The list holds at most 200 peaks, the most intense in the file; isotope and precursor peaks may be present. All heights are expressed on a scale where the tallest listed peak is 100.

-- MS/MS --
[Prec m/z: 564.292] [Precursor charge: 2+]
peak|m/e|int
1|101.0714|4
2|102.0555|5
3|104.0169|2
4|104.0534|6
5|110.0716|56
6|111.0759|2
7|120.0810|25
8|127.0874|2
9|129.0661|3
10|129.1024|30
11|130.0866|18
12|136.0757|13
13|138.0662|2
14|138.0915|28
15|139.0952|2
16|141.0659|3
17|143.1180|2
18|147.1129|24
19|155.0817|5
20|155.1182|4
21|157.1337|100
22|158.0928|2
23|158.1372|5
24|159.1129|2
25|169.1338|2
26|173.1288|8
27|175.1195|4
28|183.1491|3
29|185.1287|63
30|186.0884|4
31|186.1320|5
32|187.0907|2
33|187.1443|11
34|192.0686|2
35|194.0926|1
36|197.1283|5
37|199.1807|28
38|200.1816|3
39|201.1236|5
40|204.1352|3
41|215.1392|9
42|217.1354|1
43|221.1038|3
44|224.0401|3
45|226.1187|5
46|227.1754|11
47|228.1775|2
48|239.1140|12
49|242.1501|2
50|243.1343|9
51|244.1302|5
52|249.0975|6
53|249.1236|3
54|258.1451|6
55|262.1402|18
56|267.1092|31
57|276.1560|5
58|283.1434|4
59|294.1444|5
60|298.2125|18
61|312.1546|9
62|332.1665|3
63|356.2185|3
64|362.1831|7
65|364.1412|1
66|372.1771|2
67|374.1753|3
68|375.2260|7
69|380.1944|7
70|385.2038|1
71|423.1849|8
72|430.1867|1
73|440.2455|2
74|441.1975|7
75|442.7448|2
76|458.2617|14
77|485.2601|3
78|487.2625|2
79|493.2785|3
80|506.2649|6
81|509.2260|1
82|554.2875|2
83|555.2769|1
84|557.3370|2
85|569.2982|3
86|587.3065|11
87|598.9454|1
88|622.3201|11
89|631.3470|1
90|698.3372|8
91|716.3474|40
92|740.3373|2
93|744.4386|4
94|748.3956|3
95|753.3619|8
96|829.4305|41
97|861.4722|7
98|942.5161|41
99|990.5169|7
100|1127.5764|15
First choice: HEILEMLDK (prob. 99%)
Theoretical neutral mass: 1126.5692 Da; Backbone bonds with an ion: 8 of 8; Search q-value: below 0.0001; Protein match: Aminodeoxychorismate lyase (pabC, P28821); Species: Bacillus subtilis; Neutral mass: 1126.569 Da; Stretches of unproven order: none
Fragment assignments: 102.0555 -> imm(E); 104.0534 -> imm(M); 110.0716 -> imm(H); 111.0759 -> imm(H) isotope; 129.1024 -> y1-18; 130.0866 -> y1-17; 147.1129 -> y1; 239.1140 -> a2; 244.1302 -> y2-18; 249.0975 -> b2-18; 262.1402 -> y2; 267.1092 -> b2; 356.2185 -> int EIL; 362.1831 -> b3-18; 374.1753 -> int LEM; 375.2260 -> y3; 380.1944 -> b3; 485.2601 -> int EILE; 487.2625 -> int ILEM; 493.2785 -> b4; 506.2649 -> y4; 622.3201 -> b5; 748.3956 -> y6; 753.3619 -> b6; 861.4722 -> y7; 990.5169 -> y8; 1127.5764 -> p

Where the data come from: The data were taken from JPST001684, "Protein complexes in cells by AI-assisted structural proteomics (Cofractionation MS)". Biological source: Bacillus subtilis subsp. subtilis str. 168. Conditions of this sample: strain: 168. Proteins were digested with trypsin. Which instrument? Q Exactive.